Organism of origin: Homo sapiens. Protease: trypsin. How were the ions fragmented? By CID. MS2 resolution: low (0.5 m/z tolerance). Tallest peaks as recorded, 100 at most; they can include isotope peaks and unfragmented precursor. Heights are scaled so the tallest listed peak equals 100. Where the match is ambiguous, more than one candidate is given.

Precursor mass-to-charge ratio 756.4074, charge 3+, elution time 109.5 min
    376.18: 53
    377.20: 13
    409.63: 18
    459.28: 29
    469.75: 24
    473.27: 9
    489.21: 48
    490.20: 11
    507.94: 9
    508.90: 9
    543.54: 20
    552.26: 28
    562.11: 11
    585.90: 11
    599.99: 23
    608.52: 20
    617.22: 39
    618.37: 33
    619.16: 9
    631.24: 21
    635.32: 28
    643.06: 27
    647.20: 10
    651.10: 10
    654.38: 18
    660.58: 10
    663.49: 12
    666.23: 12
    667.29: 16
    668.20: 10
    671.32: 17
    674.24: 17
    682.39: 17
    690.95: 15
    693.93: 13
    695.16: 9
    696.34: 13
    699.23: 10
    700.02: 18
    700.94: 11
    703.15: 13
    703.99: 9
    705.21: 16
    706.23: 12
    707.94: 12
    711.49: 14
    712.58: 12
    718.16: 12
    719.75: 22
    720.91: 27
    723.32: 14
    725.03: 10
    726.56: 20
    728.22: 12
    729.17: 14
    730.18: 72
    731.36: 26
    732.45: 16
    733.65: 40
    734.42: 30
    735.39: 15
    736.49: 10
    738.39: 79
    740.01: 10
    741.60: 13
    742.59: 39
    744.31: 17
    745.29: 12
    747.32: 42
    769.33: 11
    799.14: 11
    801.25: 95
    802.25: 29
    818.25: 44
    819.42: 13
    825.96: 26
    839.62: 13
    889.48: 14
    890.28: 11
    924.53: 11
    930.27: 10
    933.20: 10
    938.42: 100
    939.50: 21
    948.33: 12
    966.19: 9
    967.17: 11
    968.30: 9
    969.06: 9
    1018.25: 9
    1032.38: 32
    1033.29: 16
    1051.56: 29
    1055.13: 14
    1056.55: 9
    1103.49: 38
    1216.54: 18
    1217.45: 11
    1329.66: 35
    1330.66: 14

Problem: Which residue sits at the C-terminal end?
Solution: R, that is, arginine.

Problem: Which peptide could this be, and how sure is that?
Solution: (tmt)-EC(cam)EGLVDALLHALQSAVGR (99%)

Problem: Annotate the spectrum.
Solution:
938.42,y(9)
801.25,y(8)
730.18,y(7)
489.21,y(5)
818.25,b(5)
733.65,b(11)^2
617.22,y(6)
1103.49,b(8)
1329.66,b(10)
1032.38,b(7)
802.25,y(8) M+1
1051.56,y(10)
731.36,y(7) M+1
825.96,b(13)^2
469.75,y(9)^2
939.50,y(9) M+1
1216.54,b(9)
1033.29,b(7) M+1
705.21,b(4)
1330.66,b(10) M+1
819.42,b(5) M+1
769.33,b(12)^2
1217.45,b(9) M+1
490.20,y(5) M+1
969.06,b(16)^2